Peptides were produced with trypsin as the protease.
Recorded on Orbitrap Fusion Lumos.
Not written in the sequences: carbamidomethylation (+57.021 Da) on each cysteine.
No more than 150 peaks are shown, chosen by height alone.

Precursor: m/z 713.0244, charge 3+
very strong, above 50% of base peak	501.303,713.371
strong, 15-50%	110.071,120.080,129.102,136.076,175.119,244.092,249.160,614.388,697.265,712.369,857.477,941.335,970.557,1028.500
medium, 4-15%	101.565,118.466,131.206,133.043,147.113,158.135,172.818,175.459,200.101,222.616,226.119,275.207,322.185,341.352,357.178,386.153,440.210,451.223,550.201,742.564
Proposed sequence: CEM[Oxidation]LFEDLLLNEIPEKK 99%
Monoisotopic mass: 2136.0483 Da
Mass error: +1.4 ppm
Matched intensity: 41%
Bonds covered: 9 of 16
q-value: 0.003
Observed mass: 2136.051 Da
Peak identities: [(120.080, "imm. F"), (129.102, "y1-H2O"), (133.043, "a1"), (147.113, "y1"), (244.092, "int. NE"), (275.207, "y2"), (357.178, "int. LNE"), (501.303, "y4"), (550.201, "b4"), (614.388, "y5"), (697.265, "b5"), (857.477, "y7"), (941.335, "b7"), (970.557, "y8")]